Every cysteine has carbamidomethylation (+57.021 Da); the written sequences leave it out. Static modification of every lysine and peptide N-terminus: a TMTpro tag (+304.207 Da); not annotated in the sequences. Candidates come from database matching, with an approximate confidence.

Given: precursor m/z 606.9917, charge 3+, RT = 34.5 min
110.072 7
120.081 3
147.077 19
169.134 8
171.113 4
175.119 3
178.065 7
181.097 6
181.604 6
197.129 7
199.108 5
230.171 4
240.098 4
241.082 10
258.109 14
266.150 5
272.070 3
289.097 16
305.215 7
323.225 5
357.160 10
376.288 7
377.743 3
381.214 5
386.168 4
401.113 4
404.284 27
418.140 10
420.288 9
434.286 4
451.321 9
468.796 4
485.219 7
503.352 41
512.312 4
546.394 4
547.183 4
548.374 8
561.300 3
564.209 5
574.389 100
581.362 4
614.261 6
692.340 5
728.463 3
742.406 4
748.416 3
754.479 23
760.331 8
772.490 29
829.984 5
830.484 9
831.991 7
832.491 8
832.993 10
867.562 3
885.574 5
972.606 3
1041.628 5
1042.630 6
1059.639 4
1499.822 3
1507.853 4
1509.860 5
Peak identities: 574.389 (b3); 503.352 (b2); 772.490 (b5); 404.284 (b1); 754.479 (b5-H2O); 147.077 (y1); 289.097 (int. CQ); 258.109 (y2-H2O); 418.140 (int. CQE); 357.160 (int. PVC); 760.331 (y6); 169.134 (int. PV-CO); 376.288 (a1); 305.215 (whole tag); 485.219 (int. PVCQ); 197.129 (int. PV); 614.261 (int. PVCQE); 181.097 (int. PT-H2O); 1042.630 (b8-H2O iso1); 1041.628 (b8-H2O); 199.108 (int. PT); 885.574 (b6); 564.209 (y4); 171.113 (int. VA); 386.168 (y3-H2O); 546.394 (a3); 547.183 (y4-NH3); 1059.639 (b8); 867.562 (b6-H2O); 972.606 (b7)
Proposed peptides:
#1 VVAPTISSPVCQEQ	99%
Elemental formula: C72[13C]7H132N18[15N]2O26S; Error: +0.8 ppm; Bond coverage: 9 of 13; Neutral mass: 1817.953 Da; Peptide ends: one end was not made by the enzyme; Residues whose order the peaks leave open: P4-T5, P9-V10, C11-E13

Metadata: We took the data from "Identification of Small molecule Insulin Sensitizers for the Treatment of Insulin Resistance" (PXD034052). The sample was obtained from Mus musculus. The sample: multiplex: pooled TMTpro-16plex channels of mixed experimental conditions. Proteins were subjected to digestion with trypsin. Acquisition: HCD on Orbitrap Eclipse.